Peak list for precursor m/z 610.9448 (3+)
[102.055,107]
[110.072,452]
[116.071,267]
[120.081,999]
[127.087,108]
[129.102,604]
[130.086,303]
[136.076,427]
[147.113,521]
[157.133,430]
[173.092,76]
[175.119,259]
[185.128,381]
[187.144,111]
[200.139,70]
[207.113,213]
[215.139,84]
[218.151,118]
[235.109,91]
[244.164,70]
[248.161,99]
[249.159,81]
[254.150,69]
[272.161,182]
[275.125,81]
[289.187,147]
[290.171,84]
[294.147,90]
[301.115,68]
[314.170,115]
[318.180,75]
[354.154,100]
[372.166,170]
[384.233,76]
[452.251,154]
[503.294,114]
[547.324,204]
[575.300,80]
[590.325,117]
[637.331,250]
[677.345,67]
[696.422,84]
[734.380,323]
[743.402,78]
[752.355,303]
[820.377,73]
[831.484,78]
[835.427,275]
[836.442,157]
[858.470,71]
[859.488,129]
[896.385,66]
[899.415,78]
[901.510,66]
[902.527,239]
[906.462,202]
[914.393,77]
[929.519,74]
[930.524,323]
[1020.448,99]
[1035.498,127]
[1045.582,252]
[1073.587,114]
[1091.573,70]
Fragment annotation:
* 110.072 = immonium H
* 120.081 = immonium F
* 129.102 = y(1)-H2O
* 130.086 = y(1)-NH3
* 136.076 = immonium Y
* 147.113 = y(1)
* 200.139 = y(2)-H2O
* 207.113 = a(2)
* 218.151 = y(2)
* 235.109 = b(2)
* 272.161 = y(3)-NH3
* 289.187 = y(3)
* 301.115 = internal DGQ
* 354.154 = b(3)-H2O
* 372.166 = b(3)
* 452.251 = y(4)
* 637.331 = y(6)
* 752.355 = y(7)
* 899.415 = y(8)
* 914.393 = b(9)-H2O
Call: FSHPTTSSSFDGQYAAK, 99%
Modifications: none | Formula: C81H115N21O28 | Precursor mass error: -5.2 ppm | Cleavages seen: 9 of 16 | From protein: Increased loss of mitochondrial DNA protein 1 (NCU02229, Q7S4G4) | Location: 127-143 | Residues whose order the peaks leave open: F1-S2, P4-S9, G12-Q13

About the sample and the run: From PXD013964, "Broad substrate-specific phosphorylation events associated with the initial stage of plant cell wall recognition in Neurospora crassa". The analysed material came from Neurospora crassa. The proteins had been digested by trypsin. Data were collected on Q Exactive.